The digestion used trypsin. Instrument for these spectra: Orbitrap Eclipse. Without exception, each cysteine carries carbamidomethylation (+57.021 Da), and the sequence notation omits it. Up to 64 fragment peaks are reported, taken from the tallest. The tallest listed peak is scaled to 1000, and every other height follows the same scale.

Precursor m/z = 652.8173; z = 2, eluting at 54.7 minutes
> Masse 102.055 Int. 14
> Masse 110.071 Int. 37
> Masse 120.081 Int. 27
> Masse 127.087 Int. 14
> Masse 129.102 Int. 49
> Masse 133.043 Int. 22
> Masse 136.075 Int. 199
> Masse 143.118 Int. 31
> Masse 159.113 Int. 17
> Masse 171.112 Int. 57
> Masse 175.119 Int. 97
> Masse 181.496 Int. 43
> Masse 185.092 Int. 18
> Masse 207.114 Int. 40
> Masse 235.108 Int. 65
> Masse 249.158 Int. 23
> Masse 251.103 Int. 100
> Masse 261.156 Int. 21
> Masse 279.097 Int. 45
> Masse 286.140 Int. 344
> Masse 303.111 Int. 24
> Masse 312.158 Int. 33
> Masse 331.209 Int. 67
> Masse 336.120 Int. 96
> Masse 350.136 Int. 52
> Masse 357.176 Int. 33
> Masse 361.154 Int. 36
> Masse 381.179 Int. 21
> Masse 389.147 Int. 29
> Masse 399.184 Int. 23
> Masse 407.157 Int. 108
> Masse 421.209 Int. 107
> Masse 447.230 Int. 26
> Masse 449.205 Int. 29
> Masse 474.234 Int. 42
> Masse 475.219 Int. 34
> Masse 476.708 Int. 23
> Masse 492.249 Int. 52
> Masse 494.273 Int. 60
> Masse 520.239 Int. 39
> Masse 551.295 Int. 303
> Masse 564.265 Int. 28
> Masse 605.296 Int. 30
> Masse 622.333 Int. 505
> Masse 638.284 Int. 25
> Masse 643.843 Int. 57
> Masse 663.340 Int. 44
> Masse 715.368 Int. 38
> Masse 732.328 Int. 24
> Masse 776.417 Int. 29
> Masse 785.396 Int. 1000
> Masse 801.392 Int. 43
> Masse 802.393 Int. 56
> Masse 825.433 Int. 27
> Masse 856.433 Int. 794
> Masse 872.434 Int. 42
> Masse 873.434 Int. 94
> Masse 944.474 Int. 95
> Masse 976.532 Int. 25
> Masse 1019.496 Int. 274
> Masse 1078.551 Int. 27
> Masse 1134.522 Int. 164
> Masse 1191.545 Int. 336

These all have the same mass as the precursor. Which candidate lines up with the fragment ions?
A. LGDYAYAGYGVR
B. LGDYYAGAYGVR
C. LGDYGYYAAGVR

A; LGDYAYAGYGVR. b and y ions with a match: 14 for A, 11 for B and 9 for C.

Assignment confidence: 0.99
Peaks accounted for: 785.396 y7+, 856.433 y8+, 622.333 y6+, 286.140 b3+, 1191.545 y11+, 551.295 y5+, 1019.496 y9+, 136.075 imm(Y), 1134.522 y10+, 407.157 int(GDYA), 421.209 a4+, 251.103 int(DY-CO), 175.119 y1+, 336.120 int(GDY), 331.209 y3+, 235.108 int(YA), 494.273 y4+, 171.112 b2+, 350.136 int(DYA), 492.249 a5+, 279.097 int(DY), 207.114 int(YA-CO), 520.239 b5+, 143.118 a2+, 449.205 b4+